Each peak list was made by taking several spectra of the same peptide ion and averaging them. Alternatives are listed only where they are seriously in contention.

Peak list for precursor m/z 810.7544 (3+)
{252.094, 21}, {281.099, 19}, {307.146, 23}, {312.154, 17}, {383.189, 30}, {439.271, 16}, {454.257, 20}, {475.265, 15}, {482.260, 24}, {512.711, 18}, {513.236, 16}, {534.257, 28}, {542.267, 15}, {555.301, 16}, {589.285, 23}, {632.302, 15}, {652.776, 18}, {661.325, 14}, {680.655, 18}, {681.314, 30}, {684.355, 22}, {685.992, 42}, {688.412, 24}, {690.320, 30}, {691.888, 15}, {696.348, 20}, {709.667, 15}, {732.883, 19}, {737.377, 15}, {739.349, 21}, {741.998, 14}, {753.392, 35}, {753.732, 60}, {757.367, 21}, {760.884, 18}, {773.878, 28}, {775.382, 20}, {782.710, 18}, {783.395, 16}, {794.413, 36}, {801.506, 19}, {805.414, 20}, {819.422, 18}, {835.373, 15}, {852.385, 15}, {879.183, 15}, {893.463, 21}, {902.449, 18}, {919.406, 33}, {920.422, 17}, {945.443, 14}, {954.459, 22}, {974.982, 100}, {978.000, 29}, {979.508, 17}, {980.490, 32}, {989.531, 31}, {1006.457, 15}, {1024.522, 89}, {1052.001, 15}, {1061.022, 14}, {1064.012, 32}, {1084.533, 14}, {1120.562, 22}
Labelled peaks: 307.15: y2, 534.26: y4, 681.31: y5, 794.41: y6, 979.51: y8, 893.46: y15²⁺, 974.98: y16²⁺, 1024.52: y17²⁺, 753.39: y19³⁺, 383.19: b4, 482.26: b5, 783.40: b14²⁺, 1120.56: y19-H2O²⁺, 252.09: b3-H2O, 1006.46: b9-NH3, 661.33: b12-NH3²⁺, 454.26: a5, 542.27: YQIH internal, 753.73: y19³⁺ iso1
Peptide candidates:
#1 DGPLVYQIHSEVLNALFNLC[Carbamidomethyl]K, probable, 90%
PTMs: carbamidomethylation on C20 | Molecular formula: C110H172N28O32S | Monoisotopic mass: 2429.2413 Da | Matched intensity: 41%

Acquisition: Sample species: Zea mays. Precursor fragmentation: CID.